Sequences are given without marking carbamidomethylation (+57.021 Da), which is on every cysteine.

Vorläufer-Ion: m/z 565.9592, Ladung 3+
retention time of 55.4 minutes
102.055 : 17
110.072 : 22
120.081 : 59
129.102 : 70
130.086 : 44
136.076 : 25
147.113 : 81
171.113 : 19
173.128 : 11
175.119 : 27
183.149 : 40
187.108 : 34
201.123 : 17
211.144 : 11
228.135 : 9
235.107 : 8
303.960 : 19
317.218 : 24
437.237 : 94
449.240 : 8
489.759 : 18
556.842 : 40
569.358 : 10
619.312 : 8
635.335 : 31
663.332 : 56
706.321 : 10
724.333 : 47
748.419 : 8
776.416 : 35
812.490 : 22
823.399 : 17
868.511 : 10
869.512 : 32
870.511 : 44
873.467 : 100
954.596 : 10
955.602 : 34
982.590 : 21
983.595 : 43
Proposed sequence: MKETSFVPLNTATEK, 90%
PTMs: none
Formula: C74H122N18O25S
Calculated mass: 1694.8549 Da
Precursor error: +0.5 ppm
Organism: Mus musculus
Residues whose order the peaks leave open: M1-F6, N10-E14
Peaks accounted for: 102.055 = E immonium, 120.081 = F immonium, 129.102 = y1-H2O, 130.086 = y1-NH3, 147.113 = y1, 183.149 = internal PL-CO, 211.144 = internal PL, 228.135 = internal LN, 235.107 = internal SF, 437.237 = y8²⁺, 663.332 = y6, 706.321 = b6-H2O, 724.333 = b6, 776.416 = y7, 823.399 = b7, 873.467 = y8

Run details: The sample was prepared from Mus musculus. The sample: strain: mHippoE-2; material: hippocampal cell line lysate; extract: RNA pulldown, streptavidin-agarose, biotin elution. Digestion of the proteins employed trypsin. Instrument = Q Exactive HF.